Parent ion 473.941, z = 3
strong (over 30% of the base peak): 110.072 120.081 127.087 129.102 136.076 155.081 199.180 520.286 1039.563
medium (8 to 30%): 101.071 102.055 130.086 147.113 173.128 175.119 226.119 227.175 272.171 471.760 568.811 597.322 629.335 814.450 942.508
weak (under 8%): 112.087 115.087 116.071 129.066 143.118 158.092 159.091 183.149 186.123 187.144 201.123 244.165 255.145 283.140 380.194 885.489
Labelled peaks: 127.087 (internal-GP-CO) | 1039.563 (y11+) | 199.180 (a2+) | 520.286 (y11++) | 155.081 (internal-GP) | 629.335 (y6+) | 175.119 (y1+) | 568.811 (y12++) | 597.322 (y13++) | 942.508 (y10+) | 814.450 (y8+) | 227.175 (b2+) | 226.119 (internal-PGA) | 101.071 (Imm-Q) | 471.760 (y10++) | 272.171 (y2+) | 186.123 (internal-GK) | 255.145 (y2-NH3+) | 885.489 (y9+) | 380.194 (internal-PPGAG) | 112.087 (Imm-R-NH3) | 283.140 (internal-PGAG) | 158.092 (y1-NH3+) | 129.066 (internal-GA)
Call: LLGPPGAGKGTQAPR
Match confidence: secure, 99%
Monoisotopic mass: 1418.7994 Da | Source protein: Adenylate kinase 2, mitochondrial (AK2, P54819) | Location: 20-34 | Species: Homo sapiens | Measured neutral mass: 1418.801 Da

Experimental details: This sample is of Homo sapiens origin. Conditions of this sample: material: peripheral blood mononuclear cells; treatment: inflammatory stimulation plus dexamethasone; extract: cytoplasmic proteins. Fragmented using HCD.